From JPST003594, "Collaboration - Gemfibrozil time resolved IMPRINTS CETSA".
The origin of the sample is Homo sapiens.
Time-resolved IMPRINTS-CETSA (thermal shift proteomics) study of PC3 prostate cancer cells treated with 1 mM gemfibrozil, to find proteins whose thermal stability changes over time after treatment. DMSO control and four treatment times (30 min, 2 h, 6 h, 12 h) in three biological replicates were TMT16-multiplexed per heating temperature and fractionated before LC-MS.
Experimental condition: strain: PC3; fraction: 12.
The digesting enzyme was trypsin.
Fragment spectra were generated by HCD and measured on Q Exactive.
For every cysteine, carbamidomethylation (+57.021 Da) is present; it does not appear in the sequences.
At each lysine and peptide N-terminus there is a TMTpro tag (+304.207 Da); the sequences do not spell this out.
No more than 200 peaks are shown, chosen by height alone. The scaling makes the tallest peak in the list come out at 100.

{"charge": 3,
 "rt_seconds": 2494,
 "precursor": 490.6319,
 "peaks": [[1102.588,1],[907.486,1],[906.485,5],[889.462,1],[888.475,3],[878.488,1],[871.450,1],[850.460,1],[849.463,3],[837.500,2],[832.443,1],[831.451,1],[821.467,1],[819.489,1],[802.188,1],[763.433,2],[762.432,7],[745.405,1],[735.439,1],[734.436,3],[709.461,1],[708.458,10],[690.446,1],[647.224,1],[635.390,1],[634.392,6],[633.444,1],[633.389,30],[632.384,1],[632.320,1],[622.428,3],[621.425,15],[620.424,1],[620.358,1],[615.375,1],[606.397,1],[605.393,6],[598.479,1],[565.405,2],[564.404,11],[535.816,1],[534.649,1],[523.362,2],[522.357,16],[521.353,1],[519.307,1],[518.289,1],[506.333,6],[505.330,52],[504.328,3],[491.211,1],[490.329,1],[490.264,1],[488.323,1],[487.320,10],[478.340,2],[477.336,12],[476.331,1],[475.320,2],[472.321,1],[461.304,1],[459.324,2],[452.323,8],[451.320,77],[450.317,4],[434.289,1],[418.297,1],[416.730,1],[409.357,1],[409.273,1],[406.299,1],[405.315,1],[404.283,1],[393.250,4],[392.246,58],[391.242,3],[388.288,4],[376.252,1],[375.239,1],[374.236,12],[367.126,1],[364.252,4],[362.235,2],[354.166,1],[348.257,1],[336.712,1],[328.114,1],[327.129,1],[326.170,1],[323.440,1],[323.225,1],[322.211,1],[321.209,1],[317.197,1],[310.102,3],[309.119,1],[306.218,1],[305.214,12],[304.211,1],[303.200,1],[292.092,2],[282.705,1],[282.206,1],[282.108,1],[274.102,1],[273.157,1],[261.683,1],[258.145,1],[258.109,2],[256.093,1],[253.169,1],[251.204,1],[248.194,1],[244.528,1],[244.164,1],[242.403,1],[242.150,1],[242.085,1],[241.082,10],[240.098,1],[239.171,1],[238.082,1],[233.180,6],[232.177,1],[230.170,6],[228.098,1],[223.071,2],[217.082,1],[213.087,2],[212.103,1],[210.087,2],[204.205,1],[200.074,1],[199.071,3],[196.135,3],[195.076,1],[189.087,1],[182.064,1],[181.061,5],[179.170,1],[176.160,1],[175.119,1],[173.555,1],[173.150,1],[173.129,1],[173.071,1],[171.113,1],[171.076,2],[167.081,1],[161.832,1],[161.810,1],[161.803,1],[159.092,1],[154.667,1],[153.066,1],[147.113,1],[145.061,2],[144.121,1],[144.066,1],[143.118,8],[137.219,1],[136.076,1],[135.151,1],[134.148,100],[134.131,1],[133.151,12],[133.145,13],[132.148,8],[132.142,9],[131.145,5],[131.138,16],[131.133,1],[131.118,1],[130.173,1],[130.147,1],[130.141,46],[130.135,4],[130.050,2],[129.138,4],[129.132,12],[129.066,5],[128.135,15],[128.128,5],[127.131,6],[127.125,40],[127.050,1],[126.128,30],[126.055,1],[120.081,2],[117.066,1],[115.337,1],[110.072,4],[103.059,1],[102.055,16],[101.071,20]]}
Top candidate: SLQESGLK [99%]
Formula: C52[13C]14H114N12[15N]4O20
Mass error: -0.5 ppm
Bonds covered: 7 of 7
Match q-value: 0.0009
Specificity: one end was not made by the enzyme
Order taken from the database: none
Ions assigned: 101.071: imm(Q); 102.055: imm(E); 103.059: imm(E) M+1; 117.066: internal SG-CO; 126.128: reporter; 127.050: internal SG-H2O; 127.125: reporter; 127.131: reporter; 128.128: reporter; 128.135: reporter; 129.132: reporter; 129.138: reporter; 130.135: reporter; 130.141: reporter; 130.147: reporter; 131.133: reporter; 131.138: reporter; 131.145: reporter; 132.142: reporter; 132.148: reporter; 133.145: reporter; 133.151: reporter; 134.148: reporter; 135.151: reporter; 143.118: internal GL-CO; 144.121: internal GL-CO M+1; 145.061: internal SG; 171.113: internal GL; 189.087: internal ES-CO; 199.071: internal ES-H2O; 200.074: internal ES-H2O M+1; 217.082: internal ES; 240.098: internal QE-H2O; 242.150: internal LQ; 256.093: internal ESG-H2O; 258.109: internal QE; 258.145: internal SGL; 274.102: internal ESG; 282.705: y_2^2; 305.214: whole tag; 306.218: whole tag M+1; 364.252: a_1; 392.246: b_1; 393.250: b_1 M+1; 434.289: y_1-NH3; 451.320: y_1; 452.323: y_1 M+1; 477.336: a_2; 478.340: a_2 M+1; 487.320: b_2-H2O; 488.323: b_2-H2O M+1; 505.330: b_2; 506.333: b_2 M+1; 564.404: y_2; 565.405: y_2 M+1; 605.393: a_3; 606.397: a_3 M+1; 615.375: b_3-H2O; 621.425: y_3; 622.428: y_3 M+1; 633.389: b_3; 634.392: b_3 M+1; 635.390: b_3 M+2; 690.446: y_4-H2O; 708.458: y_4; 709.461: y_4 M+1; 734.436: a_4; 735.439: a_4 M+1; 745.405: b_4-NH3; 762.432: b_4; 763.433: b_4 M+1; 819.489: y_5-H2O; 821.467: a_5; 831.451: b_5-H2O; 832.443: b_5-NH3; 837.500: y_5; 849.463: b_5; 850.460: b_5 M+1; 878.488: a_6; 888.475: b_6-H2O; 889.462: b_6-NH3; 906.485: b_6; 907.486: b_6 M+1